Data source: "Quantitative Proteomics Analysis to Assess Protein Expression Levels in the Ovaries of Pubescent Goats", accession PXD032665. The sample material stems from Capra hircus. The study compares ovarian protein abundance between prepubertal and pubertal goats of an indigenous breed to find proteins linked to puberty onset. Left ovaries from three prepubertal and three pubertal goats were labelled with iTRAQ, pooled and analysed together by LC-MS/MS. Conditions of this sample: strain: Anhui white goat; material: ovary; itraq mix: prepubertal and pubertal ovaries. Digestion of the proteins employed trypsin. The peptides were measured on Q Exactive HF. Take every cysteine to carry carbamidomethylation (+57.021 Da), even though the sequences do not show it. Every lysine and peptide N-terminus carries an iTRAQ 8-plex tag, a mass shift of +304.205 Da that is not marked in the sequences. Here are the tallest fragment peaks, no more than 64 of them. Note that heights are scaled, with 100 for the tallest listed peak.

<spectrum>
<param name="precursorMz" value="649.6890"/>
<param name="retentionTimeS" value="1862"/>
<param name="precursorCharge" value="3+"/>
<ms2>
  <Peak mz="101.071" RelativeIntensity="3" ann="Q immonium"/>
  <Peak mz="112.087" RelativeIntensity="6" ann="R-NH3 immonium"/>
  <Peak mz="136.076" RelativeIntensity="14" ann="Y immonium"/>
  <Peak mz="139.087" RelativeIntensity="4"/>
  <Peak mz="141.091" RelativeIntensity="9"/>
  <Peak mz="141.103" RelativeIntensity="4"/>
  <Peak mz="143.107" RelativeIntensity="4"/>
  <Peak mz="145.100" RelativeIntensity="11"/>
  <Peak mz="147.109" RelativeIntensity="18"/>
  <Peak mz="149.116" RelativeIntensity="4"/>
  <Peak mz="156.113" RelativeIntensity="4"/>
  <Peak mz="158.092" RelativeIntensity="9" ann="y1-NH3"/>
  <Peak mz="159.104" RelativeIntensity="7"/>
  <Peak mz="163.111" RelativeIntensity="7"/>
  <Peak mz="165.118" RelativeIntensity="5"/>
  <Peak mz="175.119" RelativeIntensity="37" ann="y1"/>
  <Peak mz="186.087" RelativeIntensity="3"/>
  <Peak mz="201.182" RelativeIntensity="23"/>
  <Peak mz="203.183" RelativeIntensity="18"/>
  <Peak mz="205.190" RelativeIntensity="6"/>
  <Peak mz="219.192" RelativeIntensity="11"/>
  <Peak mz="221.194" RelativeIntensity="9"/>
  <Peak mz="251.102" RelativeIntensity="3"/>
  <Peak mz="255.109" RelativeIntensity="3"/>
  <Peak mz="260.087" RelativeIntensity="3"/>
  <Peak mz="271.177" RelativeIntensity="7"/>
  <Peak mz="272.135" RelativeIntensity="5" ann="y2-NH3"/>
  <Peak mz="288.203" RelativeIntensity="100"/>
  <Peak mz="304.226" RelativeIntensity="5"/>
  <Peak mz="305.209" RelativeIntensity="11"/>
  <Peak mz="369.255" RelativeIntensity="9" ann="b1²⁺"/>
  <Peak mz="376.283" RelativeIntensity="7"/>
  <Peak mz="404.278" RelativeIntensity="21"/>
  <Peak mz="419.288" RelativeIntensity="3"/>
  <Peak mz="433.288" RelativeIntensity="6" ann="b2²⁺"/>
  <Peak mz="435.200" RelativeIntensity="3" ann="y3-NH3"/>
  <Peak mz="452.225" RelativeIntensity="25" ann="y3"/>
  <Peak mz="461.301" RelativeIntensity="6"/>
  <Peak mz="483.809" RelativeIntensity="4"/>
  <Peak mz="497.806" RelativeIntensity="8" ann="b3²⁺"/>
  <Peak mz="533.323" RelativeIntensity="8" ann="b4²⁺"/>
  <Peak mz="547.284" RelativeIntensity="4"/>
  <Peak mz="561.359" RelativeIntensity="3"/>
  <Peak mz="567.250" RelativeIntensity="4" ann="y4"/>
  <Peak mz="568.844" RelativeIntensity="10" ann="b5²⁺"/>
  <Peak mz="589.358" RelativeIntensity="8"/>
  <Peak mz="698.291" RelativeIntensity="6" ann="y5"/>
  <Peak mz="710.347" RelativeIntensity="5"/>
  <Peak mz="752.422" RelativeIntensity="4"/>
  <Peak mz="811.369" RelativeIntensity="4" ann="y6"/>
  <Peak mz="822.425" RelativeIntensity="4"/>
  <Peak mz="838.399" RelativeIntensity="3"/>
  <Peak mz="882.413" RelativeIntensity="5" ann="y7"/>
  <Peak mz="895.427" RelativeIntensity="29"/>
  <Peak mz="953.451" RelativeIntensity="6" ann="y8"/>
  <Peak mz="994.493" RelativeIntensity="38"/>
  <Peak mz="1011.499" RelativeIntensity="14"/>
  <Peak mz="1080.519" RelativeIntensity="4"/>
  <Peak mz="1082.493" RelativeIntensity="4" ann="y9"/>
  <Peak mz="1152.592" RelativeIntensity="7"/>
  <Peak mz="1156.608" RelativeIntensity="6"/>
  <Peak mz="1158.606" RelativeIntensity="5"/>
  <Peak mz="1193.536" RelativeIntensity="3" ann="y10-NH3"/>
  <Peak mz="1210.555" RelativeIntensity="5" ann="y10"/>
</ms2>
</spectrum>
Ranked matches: {"KQEAAIMDYNR": 0.99}
Mods: only the fixed ones | Calculated monoisotopic mass: 1946.0505 Da | Precursor error: -2.7 ppm | Intensity explained: 28% | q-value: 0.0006 | Neutral mass: 1946.045 Da | Order not fixed by the main ion series: Y9-N10
Probably co-isolated: VGQYSGDLR, charge 2, m/z 649.85; its peaks: y2 288.20, b2 461.30, y5 547.28, b3 589.36, y6 710.35, b4 752.42, y7 838.40, y8 895.43, b7 1011.50